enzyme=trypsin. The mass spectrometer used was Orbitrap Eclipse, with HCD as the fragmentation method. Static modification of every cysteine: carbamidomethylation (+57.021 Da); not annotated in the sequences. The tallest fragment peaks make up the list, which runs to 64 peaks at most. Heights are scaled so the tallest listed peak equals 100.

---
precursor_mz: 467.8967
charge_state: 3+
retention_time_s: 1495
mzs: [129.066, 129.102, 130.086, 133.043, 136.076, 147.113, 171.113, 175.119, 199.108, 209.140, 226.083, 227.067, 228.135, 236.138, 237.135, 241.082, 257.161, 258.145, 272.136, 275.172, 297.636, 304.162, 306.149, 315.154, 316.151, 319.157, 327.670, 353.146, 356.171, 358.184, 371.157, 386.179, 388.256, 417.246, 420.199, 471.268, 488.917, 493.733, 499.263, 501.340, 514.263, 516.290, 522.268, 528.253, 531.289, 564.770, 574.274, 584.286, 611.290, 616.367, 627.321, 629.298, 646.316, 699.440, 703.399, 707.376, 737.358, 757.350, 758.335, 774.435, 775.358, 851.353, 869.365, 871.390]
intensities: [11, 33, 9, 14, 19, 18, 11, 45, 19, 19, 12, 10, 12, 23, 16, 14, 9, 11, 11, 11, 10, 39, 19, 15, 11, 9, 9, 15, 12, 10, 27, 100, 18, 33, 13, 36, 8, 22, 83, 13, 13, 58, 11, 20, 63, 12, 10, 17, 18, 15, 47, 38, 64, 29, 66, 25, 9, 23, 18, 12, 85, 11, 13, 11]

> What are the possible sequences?
DRNLQEDNLER [99%]

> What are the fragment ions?
175.12 y(1) | 228.14 int. NL | 272.14 b(2) | 304.16 y(2) | 358.18 a(3) | 386.18 b(3) | 417.25 y(3) | 471.27 a(4) | 499.26 b(4) | 514.26 y(4)-NH3 | 531.29 y(4) | 627.32 b(5) | 646.32 y(5) | 757.35 y(6)-H2O | 758.34 y(6)-NH3 | 775.36 y(6) | 871.39 b(7)
Probable second peptide in the scan: QRENTASDILQK (3+), giving 147.11 y(1) | 275.17 y(2) | 388.26 y(3) | 501.34 y(4) | 528.25 b(4) | 616.37 y(5) | 629.30 b(5) | 703.40 y(6) | 774.44 y(7)